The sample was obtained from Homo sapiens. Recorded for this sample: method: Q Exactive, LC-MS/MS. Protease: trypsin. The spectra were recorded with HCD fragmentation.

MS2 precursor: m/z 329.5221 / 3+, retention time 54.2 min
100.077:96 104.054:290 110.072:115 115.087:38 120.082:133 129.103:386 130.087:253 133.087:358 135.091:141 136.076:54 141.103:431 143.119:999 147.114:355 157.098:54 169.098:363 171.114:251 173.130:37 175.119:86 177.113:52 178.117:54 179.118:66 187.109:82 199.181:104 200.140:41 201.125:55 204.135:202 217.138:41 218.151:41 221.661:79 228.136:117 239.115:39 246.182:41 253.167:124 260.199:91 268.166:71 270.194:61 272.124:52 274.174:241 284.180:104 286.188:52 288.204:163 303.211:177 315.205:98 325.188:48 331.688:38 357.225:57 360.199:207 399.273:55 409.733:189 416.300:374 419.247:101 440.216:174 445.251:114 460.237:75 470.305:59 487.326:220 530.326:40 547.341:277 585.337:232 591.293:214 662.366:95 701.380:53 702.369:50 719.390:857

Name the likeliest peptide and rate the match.
PAVGDMLRK (99%)

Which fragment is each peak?
143.119 is internal AV-CO; 719.390 is y(6); 141.103 is a(2); 129.103 is y(1)-H2O; 416.300 is y(3); 169.098 is b(2); 147.114 is y(1); 104.054 is imm M; 547.341 is y(4); 130.087 is y(1)-NH3; 171.114 is internal AV; 274.174 is y(4)^2+; 360.199 is y(6)^2+; 409.733 is y(7)^2+; 440.216 is b(5); 228.136 is internal AVG; 445.251 is y(8)^2+; 662.366 is y(5); 268.166 is b(3); 270.194 is internal LR; 399.273 is y(3)-NH3; 157.098 is internal VG; 701.380 is y(6)-H2O; 286.188 is y(2)-NH3; 272.124 is internal VGD; 702.369 is y(6)-NH3; 325.188 is b(4); 200.140 is y(3)-NH3^2+; 331.688 is y(5)^2+

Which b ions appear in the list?
b2, b3, b4 and b5.

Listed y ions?
y1, y3, y4, y5, y6, y7 and y8.

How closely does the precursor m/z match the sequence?
Theoretical m/z 329.5199; mass error +6.7 ppm.